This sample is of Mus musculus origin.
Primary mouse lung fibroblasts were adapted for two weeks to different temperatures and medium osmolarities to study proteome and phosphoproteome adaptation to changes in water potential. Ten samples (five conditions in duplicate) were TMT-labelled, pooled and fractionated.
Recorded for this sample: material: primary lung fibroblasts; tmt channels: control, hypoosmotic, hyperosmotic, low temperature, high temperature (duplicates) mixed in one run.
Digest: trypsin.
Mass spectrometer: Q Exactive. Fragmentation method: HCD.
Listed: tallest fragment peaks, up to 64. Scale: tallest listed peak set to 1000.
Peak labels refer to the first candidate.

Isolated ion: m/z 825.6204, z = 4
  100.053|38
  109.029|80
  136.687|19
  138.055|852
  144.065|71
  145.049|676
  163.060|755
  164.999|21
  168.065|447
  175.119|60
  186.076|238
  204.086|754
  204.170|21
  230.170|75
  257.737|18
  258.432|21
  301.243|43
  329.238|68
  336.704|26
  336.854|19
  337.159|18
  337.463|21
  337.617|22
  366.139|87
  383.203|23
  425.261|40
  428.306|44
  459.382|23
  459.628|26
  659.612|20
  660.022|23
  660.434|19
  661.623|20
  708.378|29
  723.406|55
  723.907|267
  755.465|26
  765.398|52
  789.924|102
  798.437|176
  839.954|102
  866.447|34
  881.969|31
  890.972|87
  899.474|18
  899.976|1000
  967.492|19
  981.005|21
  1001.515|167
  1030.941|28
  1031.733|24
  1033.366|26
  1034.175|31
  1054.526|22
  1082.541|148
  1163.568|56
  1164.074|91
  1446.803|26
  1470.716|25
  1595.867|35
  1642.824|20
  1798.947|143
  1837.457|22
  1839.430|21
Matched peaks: 175.119 -> y1 +R | 425.261 -> y3 +HL | 708.378 -> y6 +PGE | 765.398 -> y7 +G | 383.203 -> y7^2 | 866.447 -> y8 +T | 967.492 -> y9 +T | 1054.526 -> y10 +S | 329.238 -> b1 +(+229.16)-V | 428.306 -> b2 +V | 301.243 -> a1 | 138.055 -> HexNAc fragment oxonium | 144.065 -> HexNAc fragment oxonium | 168.065 -> HexNAc-2H2O oxonium | 186.076 -> HexNAc-H2O oxonium | 204.086 -> HexNAc oxonium | 366.139 -> HexHexNAc oxonium | 798.437 -> Y0^2 | 899.976 -> Y1^2 | 1001.515 -> Y2^2 | 1082.541 -> Y3^2 | 1163.568 -> Y4^2 | 1595.867 -> Y0 | 1798.947 -> Y1 | 230.170 -> intact tag | 1164.074 -> Y4^2 M+1
Leading candidate: (+229.16)-VVN(+1702.58)STTGPGEHLR selected as M+1
Match confidence: probable, 90%
Other contenders: none
Formula: C129[13C]4H221N22[15N]O72; Theoretical neutral mass: 3297.4443 Da; Intensity explained: 63%; Bonds covered: 9 of 12; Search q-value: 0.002; Source protein: Thrombospondin-1 (Thbs1, P35441); Precursor neutral mass: 3298.452 Da (M+1 peak); Residues whose order the peaks leave open: P8-E10, H11-L12